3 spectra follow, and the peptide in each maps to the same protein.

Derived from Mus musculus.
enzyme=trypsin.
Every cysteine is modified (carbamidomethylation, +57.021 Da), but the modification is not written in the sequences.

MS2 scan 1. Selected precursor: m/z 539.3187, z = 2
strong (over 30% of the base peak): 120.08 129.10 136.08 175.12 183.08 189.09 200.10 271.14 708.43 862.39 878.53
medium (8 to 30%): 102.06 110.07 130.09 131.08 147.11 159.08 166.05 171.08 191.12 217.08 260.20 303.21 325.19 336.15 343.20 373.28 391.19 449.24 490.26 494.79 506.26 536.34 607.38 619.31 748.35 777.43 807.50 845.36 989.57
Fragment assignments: 147.11 [y1 +K]; 260.20 [y2 +I]; 373.28 [y3 +I]; 536.34 [y4 +Y]; 607.38 [y5 +A]; 708.43 [y6 +T]; 807.50 [y7 +V]; 878.53 [y8 +A]; 200.10 [b2 +AQ]; 271.14 [b3 +A]; 129.10 [y1-H2O]; 130.09 [y1-NH3]; 989.57 [y9-NH3]; 494.79 [y9-H2O++]; 183.08 [b2-NH3]; 336.15 [internal-TAY]; 343.20 [internal-AVTA]; 449.24 [internal-TAYI]; 136.08 [immonium Y]
Peptide call: AQAVTAYIIK, 0.99

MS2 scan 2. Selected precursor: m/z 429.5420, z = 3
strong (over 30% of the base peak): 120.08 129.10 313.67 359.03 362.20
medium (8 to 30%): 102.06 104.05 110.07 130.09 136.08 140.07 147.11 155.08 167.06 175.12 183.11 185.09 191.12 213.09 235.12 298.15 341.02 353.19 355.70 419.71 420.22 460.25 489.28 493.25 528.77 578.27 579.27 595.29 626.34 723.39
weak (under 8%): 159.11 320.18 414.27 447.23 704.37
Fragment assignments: 147.11 [y1 +K]; 489.28 [y4 +EGR]; 626.34 [y5 +H]; 313.67 [y5++]; 723.39 [y6 +P]; 362.20 [y6++]; 419.71 [y7++ +D]; 493.25 [y8++ +F]; 528.77 [y9++ +A]; 129.10 [y1-H2O]; 130.09 [y1-NH3]; 353.19 [y6-H2O++]; 213.09 [b2-H2O]; 102.06 [a1]; 235.12 [internal-PH]; 110.07 [immonium H]; 120.08 [immonium F]
Peptide call: ETAFDPHEGRK, 0.99

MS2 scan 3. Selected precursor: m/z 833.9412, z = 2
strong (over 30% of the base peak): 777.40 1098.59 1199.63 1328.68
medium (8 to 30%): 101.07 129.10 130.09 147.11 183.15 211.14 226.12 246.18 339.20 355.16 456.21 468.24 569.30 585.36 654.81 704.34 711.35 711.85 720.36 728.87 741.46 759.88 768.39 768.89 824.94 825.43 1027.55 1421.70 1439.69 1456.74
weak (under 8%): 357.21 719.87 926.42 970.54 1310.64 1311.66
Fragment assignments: 147.11 [y1 +K]; 246.18 [y2 +V]; 585.36 [y5 +PIE]; 741.46 [y6 +R]; 970.54 [y8 +ND]; 1027.55 [y9 +G]; 1098.59 [y10 +A]; 1199.63 [y11 +T]; 1328.68 [y12 +E]; 1456.74 [y13 +Q]; 728.87 [y13++]; 777.40 [y14++ +P]; 211.14 [b2 +LP]; 339.20 [b3 +Q]; 468.24 [b4 +E]; 569.30 [b5 +T]; 926.42 [b9]; 1421.70 [b13]; 711.35 [b13++]; 129.10 [y1-H2O]; 130.09 [y1-NH3]; 357.21 [y3-H2O]; 1311.66 [y12-NH3]; 719.87 [y13-H2O++]; 720.36 [y13-NH3++]; 768.39 [y14-H2O++]; 768.89 [y14-NH3++]; 183.15 [a2]; 824.94 [precursor-H2O++]; 825.43 [precursor-NH3++]; 226.12 [internal-PQ]; 355.16 [internal-PQE]; 456.21 [internal-PQET]; 101.07 [immonium Q]; 711.85 [b13++ isotope]
Peptide call: LPQETAGNDRPIEVK, 0.99

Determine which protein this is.
Protein phosphatase 1 regulatory subunit 3A (Ppp1r3a, Q99MR9).

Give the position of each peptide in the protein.
AQAVTAYIIK (702-711), LPQETAGNDRPIEVK (732-746), ETAFDPHEGRK (747-757).

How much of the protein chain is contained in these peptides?
The peptides cover 36 of the 1089 residues, i.e. 3%.